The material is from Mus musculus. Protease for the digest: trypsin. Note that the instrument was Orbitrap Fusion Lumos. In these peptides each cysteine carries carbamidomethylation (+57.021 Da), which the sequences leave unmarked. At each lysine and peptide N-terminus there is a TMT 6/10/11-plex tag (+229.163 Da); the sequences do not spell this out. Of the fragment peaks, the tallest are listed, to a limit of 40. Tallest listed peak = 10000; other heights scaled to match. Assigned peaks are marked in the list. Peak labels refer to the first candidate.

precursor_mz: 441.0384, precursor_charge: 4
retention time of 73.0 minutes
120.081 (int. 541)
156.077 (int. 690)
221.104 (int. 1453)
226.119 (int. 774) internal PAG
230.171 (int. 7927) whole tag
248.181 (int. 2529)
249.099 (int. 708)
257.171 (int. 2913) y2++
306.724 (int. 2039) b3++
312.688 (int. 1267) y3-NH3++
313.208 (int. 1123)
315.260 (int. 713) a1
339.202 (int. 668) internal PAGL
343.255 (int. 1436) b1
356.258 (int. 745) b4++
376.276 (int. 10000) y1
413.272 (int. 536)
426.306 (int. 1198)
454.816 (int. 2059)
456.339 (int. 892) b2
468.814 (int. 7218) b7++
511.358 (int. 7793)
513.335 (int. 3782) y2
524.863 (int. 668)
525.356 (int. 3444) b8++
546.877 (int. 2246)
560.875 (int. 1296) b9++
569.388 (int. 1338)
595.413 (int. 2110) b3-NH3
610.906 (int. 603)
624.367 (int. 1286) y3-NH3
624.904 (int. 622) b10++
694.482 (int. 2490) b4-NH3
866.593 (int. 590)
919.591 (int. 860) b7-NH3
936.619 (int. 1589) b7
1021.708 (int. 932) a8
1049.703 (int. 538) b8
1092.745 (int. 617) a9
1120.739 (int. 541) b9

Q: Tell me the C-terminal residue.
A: Lysine, written K.

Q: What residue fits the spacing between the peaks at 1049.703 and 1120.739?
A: It works out to 71.036, which fits alanine (A) (residue mass 71.037).

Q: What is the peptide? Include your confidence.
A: LLRVPAGLAQHK - firm